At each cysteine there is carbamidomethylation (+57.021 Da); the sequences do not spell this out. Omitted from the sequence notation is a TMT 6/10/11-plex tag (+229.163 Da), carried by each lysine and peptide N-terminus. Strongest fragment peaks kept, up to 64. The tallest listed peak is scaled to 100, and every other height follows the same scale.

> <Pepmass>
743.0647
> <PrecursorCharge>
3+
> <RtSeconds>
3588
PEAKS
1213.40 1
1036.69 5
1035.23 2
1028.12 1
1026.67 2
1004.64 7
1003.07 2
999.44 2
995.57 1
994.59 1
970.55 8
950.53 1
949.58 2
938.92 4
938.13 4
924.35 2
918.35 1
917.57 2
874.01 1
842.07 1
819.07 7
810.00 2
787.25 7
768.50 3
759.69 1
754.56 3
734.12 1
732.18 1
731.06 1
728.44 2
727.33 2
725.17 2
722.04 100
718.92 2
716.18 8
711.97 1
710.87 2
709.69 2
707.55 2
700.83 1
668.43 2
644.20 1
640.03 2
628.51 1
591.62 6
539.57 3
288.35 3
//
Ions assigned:
288.35 y(2)
819.07 y(13)^2
539.57 b(5)^2
640.03 b(7)^2
768.50 b(10)^2
970.55 b(14)^2
Putative peptide: VFDKESNGTVM[Oxidation]GAELR
Posterior probability: 99%
Modified residues: oxidation on M11
Formula: C90[13C]8H161N23[15N]2O31S
Calculated mass: 2226.1720 Da
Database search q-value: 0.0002
Taxon: Homo sapiens
Neutral mass: 2226.172 Da
Residues whose order the peaks leave open: V1-D3, K4-E5, S6-N7, G8-V10, M11-E14, L15-R16

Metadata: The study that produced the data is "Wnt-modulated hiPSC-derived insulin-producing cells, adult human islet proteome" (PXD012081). Sample: Homo sapiens. Sample details: run type: fraction series; material: hiPSC-derived pancreatic endocrine cells and adult pancreatic islets (mixed in TMT pool); extract: basic pH reversed-phase peptide fraction. Enzyme used for proteolysis: trypsin. Fragment spectra were generated by CID and measured on Orbitrap Fusion. The fragment scans are low resolution (about ±0.5 m/z).